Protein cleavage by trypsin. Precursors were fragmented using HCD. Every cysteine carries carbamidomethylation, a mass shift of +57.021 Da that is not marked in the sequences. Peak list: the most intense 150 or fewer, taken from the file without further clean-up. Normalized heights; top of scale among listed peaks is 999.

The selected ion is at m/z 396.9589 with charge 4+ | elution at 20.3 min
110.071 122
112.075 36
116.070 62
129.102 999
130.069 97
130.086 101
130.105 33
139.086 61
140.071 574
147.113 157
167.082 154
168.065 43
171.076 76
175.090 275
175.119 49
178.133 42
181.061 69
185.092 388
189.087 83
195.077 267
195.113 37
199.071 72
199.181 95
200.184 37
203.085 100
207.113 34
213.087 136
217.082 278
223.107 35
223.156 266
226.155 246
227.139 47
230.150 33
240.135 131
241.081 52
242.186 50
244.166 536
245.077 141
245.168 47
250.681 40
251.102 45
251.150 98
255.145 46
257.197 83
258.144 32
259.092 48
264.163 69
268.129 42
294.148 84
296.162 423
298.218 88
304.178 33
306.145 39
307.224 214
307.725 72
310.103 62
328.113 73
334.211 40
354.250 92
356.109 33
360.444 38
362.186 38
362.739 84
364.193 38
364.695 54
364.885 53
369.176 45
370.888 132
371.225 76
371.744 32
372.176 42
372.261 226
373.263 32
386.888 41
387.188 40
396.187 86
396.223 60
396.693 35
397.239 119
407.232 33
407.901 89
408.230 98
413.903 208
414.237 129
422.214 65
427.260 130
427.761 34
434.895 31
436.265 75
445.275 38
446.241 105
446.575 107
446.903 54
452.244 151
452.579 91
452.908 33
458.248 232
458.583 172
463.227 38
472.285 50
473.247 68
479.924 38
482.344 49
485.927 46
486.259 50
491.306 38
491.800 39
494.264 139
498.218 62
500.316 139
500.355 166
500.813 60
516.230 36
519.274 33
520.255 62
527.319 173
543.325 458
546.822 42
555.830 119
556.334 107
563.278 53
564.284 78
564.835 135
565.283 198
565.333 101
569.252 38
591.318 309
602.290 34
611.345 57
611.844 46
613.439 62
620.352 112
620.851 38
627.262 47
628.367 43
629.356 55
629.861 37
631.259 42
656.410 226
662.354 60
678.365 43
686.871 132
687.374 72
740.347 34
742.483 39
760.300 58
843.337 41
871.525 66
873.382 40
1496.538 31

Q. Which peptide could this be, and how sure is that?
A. [Gln->pyro-Glu]-QTDEEKEELKKPK (prob. 0.99)

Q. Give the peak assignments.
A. y1-18 (129.102); y2 (244.166); a2 (185.092); b2-18 (195.077); y2-18 (226.155); y11(3+) (458.248); y3 (372.261); y5(2+) (307.224); y11(3+) 13C (458.583); y4 (500.355); y1 (147.113); y8(2+) (500.316); b2 (213.087); y9(2+) (564.835); y11(2+) (686.871); y7-18(2+) (427.260); y9-18(2+) (555.830); y10-18(2+) (620.352); y9-18(2+) 13C (556.334); y9(2+) 13C (565.333); y1-17 (130.086); y3-18 (354.250); y6-18(2+) (362.739); y7(2+) (436.265); b3 (328.113); y5(2+) 13C (307.725); y11(2+) 13C (687.374); y7 (871.525); b3-18 (310.103); y5 (613.439); y8(2+) 13C (500.813); y10(2+) (629.356); y4-18 (482.344); y2 13C (245.168); y2-17 (227.139); int EEK-18 (369.176); int EEL (372.176); b7 (843.337); int EEK (387.188); y4(2+) (250.681); y6 (742.483); y8-17(2+) (491.800); y10-18(2+) 13C (620.851); y8-18(2+) (491.306); y10(2+) 13C (629.861); int EEKE (516.230); y7-18(2+) 13C (427.761); y1-18 13C (130.105); y3 13C (373.263); y6(2+) (371.744)

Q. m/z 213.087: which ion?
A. The identity of the m/z 213.087 peak is b2: the first 2 residues (QT), charge 1+.